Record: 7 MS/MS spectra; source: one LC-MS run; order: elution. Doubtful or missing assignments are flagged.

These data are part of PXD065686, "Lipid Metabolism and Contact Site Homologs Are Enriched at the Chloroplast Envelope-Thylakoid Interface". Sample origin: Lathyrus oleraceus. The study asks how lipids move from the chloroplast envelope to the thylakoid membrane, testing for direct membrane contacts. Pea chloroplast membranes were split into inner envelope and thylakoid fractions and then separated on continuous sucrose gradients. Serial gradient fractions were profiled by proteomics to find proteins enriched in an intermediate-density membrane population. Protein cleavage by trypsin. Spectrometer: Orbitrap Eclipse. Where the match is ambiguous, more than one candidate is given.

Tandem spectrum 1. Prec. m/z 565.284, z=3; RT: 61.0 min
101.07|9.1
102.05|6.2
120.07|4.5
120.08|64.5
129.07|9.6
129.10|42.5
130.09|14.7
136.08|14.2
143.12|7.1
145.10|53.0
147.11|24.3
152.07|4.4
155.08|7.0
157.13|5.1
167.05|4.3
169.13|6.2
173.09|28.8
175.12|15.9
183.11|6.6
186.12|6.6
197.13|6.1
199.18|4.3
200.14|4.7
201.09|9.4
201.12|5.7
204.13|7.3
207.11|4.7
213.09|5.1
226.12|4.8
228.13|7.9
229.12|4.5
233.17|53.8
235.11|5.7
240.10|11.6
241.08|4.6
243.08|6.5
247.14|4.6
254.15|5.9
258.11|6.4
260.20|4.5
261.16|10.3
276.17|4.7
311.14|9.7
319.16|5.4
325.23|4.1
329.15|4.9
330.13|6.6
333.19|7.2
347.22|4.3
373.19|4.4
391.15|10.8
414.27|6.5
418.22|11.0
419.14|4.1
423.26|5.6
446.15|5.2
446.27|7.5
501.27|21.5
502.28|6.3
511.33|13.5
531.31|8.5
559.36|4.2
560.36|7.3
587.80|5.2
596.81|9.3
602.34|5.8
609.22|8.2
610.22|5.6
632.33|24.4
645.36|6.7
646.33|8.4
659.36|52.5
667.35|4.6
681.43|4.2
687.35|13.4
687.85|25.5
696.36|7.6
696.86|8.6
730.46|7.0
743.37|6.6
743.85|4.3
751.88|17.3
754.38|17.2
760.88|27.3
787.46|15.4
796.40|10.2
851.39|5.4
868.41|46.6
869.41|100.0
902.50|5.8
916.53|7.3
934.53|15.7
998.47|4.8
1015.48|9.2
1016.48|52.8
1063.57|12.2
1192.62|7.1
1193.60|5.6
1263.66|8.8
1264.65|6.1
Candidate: TAEQAEEFKGALGWR isolated at M+1 (very high, 99%)
Assigned peaks: 101.07 imm Q; 102.05 imm E; 120.08 imm F; 145.10 a2; 155.08 b2-H2O; 173.09 b2; 175.12 y1; 311.14 internal-AEQ-H2O; 329.15 internal-AEQ; 330.13 internal-AEE; 418.22 y3; 531.31 y4; 587.80 y10-H2O^2+; 596.81 y10^2+; 602.34 y5; 632.33 y11^2+; 659.36 y6; 687.35 y12-H2O^2+; 687.85 y12-NH3^2+; 696.36 y12^2+; 696.86 y12^2+ 13C; 751.88 y13-H2O^2+; 760.88 y13^2+; 787.46 y7; 796.40 y14^2+; 934.53 y8; 1016.48 b9-H2O; 1063.57 y9; 1192.62 y10; 1263.66 y11

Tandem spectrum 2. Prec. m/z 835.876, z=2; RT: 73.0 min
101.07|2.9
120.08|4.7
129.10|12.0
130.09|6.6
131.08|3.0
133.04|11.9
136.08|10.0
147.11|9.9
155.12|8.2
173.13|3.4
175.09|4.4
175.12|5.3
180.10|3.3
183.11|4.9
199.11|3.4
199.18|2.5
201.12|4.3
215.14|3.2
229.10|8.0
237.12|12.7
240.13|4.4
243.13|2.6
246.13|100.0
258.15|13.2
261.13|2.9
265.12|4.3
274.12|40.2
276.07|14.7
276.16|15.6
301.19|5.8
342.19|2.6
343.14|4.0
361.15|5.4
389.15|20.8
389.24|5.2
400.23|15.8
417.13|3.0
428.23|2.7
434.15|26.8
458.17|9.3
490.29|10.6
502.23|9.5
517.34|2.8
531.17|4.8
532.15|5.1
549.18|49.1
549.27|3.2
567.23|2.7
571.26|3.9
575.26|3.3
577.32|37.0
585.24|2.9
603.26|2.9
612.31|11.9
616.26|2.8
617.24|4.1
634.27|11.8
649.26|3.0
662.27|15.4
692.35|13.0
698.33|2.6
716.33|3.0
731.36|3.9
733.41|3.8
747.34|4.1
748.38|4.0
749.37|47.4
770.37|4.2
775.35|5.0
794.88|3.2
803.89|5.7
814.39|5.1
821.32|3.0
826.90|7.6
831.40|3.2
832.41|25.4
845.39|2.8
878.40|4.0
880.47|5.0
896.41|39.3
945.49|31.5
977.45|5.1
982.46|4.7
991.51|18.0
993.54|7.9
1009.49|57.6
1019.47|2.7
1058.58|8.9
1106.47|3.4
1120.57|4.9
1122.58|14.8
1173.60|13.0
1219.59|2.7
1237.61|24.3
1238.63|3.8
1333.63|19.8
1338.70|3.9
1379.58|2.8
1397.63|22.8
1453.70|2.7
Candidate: C[+57.0215]LC[+57.0215]DILM[+15.9949]GN[+0.9840]STIEK (very high, 99%)
Assigned peaks: 129.10 y1-H2O; 130.09 y1-NH3; 133.04 a1; 147.11 y1; 215.14 internal-TI; 243.13 internal-IE; 246.13 a2; 258.15 y2-H2O; 261.13 internal-LM[+15.9949]; 274.12 b2; 276.07 internal-C[+57.0215]D; 276.16 y2; 389.15 internal-LC[+57.0215]D; 389.24 y3; 434.15 b3; 490.29 y4; 502.23 internal-LC[+57.0215]DI; 531.17 b4-H2O; 549.18 b4; 577.32 y5; 634.27 a5; 662.27 b5; 692.35 y6; 731.36 y7-H2O; 747.34 y13-NH3^2+; 749.37 y7; 775.35 b6; 832.41 y8-CH4SO; 878.40 y8-H2O; 896.41 y8; 945.49 y9-CH4SO; 1009.49 y9; 1058.58 y10-CH4SO; 1122.58 y10; 1173.60 y11-CH4SO; 1219.59 y11-H2O; 1237.61 y11; 1333.63 y12-CH4SO; 1397.63 y12

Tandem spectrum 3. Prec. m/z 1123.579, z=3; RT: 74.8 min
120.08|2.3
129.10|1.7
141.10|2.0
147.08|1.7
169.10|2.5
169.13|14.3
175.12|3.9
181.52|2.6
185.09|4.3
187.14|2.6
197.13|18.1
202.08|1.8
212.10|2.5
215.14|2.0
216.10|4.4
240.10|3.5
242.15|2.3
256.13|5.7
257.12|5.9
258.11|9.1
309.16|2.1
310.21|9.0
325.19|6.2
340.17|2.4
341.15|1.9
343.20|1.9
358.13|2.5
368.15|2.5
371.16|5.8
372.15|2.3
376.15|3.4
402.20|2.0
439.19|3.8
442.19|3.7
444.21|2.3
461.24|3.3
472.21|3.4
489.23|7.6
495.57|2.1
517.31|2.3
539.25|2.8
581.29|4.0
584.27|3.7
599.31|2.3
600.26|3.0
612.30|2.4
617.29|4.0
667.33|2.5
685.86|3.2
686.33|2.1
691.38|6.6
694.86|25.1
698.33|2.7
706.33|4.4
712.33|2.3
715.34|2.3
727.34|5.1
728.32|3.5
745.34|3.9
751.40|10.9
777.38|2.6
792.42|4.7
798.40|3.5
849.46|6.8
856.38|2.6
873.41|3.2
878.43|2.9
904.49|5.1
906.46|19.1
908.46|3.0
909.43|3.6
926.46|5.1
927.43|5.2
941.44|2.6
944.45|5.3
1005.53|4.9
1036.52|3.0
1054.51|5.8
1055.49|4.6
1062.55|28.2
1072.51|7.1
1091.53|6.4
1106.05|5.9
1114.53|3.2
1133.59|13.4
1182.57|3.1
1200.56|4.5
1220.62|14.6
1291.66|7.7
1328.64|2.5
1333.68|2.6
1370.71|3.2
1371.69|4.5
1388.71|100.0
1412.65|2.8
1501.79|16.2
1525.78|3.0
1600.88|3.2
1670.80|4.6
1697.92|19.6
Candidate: SSSNIQQQAQQQTLQPVLPASAGVNTSSGTLAR isolated at M+1 (very high, 99%)
Assigned peaks: 141.10 internal-PA-CO; 147.08 a2; 169.10 internal-PA; 169.13 internal-PV-CO; 175.12 y1; 187.14 internal-TL-CO; 197.13 internal-PV; 202.08 internal-SN; 215.14 internal-TL; 216.10 internal-NT; 242.15 internal-IQ; 256.13 internal-PAS; 257.12 internal-QQ; 310.21 internal-PVL; 325.19 internal-QPV; 343.20 internal-QTL; 358.13 b4-H2O; 376.15 b4; 402.20 internal-SSNI; 461.24 a5; 472.21 b5-NH3; 489.23 b5; 517.31 y5; 600.26 b6-NH3; 617.29 b6; 685.86 y15-H2O^2+; 691.38 y7; 694.86 y15^2+; 727.34 b7-H2O; 728.32 b7-NH3; 745.34 b7; 751.40 y16^2+; 792.42 y8; 849.46 y18^2+; 856.38 b8-NH3; 873.41 b8; 904.49 y19-H2O^2+; 906.46 y9; 927.43 b9-NH3; 944.45 b9; 1005.53 y10; 1055.49 b10-NH3; 1062.55 y11; 1072.51 b10; 1133.59 y12; 1200.56 b11; 1220.62 y13; 1291.66 y14; 1328.64 b12; 1370.71 y15-H2O; 1371.69 y15-NH3; 1388.71 y15; 1412.65 b13-NH3; 1501.79 y16; 1600.88 y17; 1670.80 b15; 1697.92 y18

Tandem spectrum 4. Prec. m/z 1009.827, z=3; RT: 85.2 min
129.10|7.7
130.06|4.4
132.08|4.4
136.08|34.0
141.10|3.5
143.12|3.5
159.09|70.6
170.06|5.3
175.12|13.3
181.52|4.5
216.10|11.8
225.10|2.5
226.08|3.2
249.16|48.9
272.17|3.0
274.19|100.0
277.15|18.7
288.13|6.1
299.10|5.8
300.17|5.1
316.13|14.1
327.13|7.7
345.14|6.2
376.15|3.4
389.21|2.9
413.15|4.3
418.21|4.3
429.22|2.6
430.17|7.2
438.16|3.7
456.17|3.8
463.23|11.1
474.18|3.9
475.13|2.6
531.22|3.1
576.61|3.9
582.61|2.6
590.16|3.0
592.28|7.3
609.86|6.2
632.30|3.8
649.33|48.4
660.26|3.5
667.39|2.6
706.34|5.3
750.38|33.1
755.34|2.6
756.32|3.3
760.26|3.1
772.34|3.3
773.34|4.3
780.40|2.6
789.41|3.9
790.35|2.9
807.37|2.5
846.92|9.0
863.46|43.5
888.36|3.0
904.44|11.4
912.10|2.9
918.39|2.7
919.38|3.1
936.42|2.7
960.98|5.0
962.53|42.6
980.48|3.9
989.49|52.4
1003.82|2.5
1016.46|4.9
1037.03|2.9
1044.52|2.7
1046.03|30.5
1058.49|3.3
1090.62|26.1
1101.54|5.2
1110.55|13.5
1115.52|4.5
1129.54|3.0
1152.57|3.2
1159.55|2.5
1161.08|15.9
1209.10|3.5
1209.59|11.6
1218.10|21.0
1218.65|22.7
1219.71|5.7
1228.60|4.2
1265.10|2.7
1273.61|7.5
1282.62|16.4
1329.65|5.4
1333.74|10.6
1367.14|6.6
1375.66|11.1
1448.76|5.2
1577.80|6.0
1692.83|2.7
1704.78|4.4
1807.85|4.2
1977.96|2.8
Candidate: YLWENTEIGIDDEDDKKVLTPYDVR isolated at M+1 (very high, 99%)
Assigned peaks: 136.08 imm Y; 159.09 imm W; 175.12 y1; 216.10 internal-NT; 249.16 a2; 272.17 internal-LW-CO; 274.19 y2; 277.15 b2; 288.13 internal-WE-CO; 300.17 internal-LW; 316.13 internal-WE; 327.13 internal-ENT-H2O; 345.14 internal-ENT; 376.15 internal-PYD; 389.21 y3; 430.17 internal-WEN; 463.23 b3; 474.18 internal-ENTE; 475.13 internal-DDED; 531.22 internal-WENT; 592.28 b4; 609.86 y10^2+; 632.30 y5-NH3; 649.33 y5; 750.38 y6; 780.40 y13-H2O^2+; 789.41 y13^2+; 790.35 b6-NH3; 807.37 b6; 846.92 y14^2+; 863.46 y7; 904.44 y15^2+; 918.39 b7-H2O; 919.38 b7-NH3; 936.42 b7; 960.98 y16^2+; 962.53 y8; 980.48 y17-H2O^2+; 989.49 y17^2+; 1003.82 prec-NH3^3+; 1037.03 y18-H2O^2+; 1046.03 y18^2+; 1090.62 y9; 1101.54 y19-H2O^2+; 1110.55 y19^2+; 1152.57 y20-NH3^2+; 1161.08 y20^2+; 1209.10 y21-H2O^2+; 1209.59 y21-NH3^2+; 1218.10 y21^2+; 1273.61 y22-H2O^2+; 1282.62 y22^2+; 1333.74 y11; 1367.14 y23-NH3^2+; 1375.66 y23^2+; 1448.76 y12; 1577.80 y13; 1692.83 y14; 1807.85 y15; 1977.96 y17

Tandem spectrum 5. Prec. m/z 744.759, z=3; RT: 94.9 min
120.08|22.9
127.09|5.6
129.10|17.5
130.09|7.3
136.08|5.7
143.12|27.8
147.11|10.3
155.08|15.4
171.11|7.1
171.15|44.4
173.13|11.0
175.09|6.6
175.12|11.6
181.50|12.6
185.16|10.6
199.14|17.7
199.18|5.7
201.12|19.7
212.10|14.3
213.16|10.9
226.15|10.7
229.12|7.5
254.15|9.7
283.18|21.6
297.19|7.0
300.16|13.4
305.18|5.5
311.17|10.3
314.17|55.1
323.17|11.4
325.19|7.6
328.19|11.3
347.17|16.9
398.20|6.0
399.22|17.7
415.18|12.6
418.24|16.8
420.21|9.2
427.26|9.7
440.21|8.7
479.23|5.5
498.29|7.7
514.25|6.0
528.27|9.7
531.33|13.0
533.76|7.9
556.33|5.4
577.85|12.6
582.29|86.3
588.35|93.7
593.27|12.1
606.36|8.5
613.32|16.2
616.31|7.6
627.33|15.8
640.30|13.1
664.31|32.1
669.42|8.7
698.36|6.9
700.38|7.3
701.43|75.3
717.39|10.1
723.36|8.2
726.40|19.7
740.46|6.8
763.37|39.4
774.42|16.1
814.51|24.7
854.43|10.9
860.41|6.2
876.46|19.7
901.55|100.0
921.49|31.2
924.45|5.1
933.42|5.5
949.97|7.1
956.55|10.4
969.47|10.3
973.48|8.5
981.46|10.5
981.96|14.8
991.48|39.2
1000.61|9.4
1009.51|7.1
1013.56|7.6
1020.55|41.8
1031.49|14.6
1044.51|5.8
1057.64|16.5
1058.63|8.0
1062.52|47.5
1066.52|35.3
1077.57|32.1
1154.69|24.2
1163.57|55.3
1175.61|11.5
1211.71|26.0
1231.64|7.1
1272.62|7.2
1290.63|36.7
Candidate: KIM[+15.9949]QSIGFVGPGVSLIGLATAR isolated at M+1 (very high, 99%)
Assigned peaks: 120.08 imm F; 175.12 y1; 212.10 internal-GPG; 254.15 internal-VGP; 311.17 internal-VGPG; 418.24 y4; 531.33 y5; 577.85 y12^2+; 588.35 y6; 606.36 y13^2+; 700.38 b6-NH3; 701.43 y7; 717.39 b6; 774.42 b7; 814.51 y8; 901.55 y9; 921.49 b8; 956.55 b9-CH4SO; 1000.61 y10; 1020.55 b9; 1057.64 y11; 1077.57 b10; 1154.69 y12; 1211.71 y13; 1231.64 b12

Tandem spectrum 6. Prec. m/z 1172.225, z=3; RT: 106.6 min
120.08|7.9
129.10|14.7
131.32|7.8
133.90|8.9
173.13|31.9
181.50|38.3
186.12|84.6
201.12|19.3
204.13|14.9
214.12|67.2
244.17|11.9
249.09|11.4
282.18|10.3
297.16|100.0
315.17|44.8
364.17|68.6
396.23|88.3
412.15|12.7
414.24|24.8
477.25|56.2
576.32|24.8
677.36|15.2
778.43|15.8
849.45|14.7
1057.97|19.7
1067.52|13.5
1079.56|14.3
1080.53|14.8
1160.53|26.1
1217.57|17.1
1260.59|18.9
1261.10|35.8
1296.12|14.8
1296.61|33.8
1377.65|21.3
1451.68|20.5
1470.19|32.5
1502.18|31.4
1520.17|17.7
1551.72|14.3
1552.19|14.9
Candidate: NVTVVTM[+15.9949]YASLGEEALC[+57.0215]HSLN[+0.9840]ETEATTVIC[+57.0215]GK (moderate, 80%) or NVTVVTM[+15.9949]YASLGEEALC[+57.0215]HSLNETEATTVIC[+57.0215]GK isolated at M+1 (very low, 10%)
Assigned peaks for the first candidate: 129.10 y1-H2O; 173.13 internal-VT-CO; 186.12 a2; 201.12 internal-VT; 204.13 y2; 214.12 b2; 249.09 internal-TM[+15.9949]; 297.16 b3-H2O; 315.17 b3; 364.17 y3; 396.23 b4-H2O; 412.15 internal-TM[+15.9949]Y; 414.24 b4; 477.25 y4; 576.32 y5; 677.36 y6; 849.45 y8; 1079.56 y10; 1160.53 y21^2+; 1260.59 y23^2+; 1261.10 y23^2+ 13C; 1296.12 y24^2+; 1377.65 y25^2+

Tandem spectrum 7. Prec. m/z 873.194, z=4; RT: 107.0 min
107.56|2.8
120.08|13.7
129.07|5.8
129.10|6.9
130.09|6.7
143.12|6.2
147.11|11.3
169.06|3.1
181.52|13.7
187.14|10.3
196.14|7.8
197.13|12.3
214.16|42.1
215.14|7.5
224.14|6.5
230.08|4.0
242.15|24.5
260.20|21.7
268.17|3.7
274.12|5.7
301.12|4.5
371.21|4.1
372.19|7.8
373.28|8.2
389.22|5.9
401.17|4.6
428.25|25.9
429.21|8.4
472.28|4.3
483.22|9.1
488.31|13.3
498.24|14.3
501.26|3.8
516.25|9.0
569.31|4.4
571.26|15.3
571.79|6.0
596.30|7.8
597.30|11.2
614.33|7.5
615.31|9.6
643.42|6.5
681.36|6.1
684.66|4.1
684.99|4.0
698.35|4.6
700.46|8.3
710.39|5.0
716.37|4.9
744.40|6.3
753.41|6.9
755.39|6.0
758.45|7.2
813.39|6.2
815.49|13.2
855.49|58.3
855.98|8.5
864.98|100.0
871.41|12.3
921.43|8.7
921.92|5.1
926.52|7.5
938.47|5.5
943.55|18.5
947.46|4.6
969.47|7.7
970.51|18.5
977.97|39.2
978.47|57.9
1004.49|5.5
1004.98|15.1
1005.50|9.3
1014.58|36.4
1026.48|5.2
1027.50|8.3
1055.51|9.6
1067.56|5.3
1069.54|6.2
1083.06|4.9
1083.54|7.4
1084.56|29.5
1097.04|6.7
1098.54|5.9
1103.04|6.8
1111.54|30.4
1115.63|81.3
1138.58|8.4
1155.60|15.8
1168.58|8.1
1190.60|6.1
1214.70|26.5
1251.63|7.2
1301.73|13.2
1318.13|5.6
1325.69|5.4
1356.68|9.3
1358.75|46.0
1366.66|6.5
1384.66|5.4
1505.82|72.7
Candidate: ITN[+0.9840]GLDLEDKFHPGGPFDPLGLANDPDQAAILK (moderate, 80%)
Assigned peaks: 120.08 imm F; 129.10 y1-H2O; 130.09 y1-NH3; 147.11 y1; 187.14 y3^2+; 197.13 b2-H2O; 215.14 b2; 242.15 internal-GLA; 260.20 y2; 268.17 internal-PLG; 301.12 internal-AND; 371.21 y7-NH3^2+; 373.28 y3; 401.17 internal-N[+0.9840]GLD; 428.25 y8^2+; 483.22 internal-PDQAA; 569.31 y11-H2O^2+; 571.26 internal-PGGPFD; 596.30 internal-PDQAAI; 615.31 b6; 643.42 y6; 684.66 b19^3+; 758.45 y7; 855.49 y8; 970.51 y9; 977.97 b18^2+; 978.47 b18^2+ 13C; 1026.48 b19^2+; 1083.54 b10-NH3; 1084.56 y10; 1103.04 b21-NH3^2+; 1111.54 b21^2+; 1138.58 y11-NH3; 1155.60 y11; 1251.63 b24-H2O^2+; 1318.13 b25^2+; 1325.69 y13; 1356.68 a12; 1366.66 b26^2+; 1384.66 b12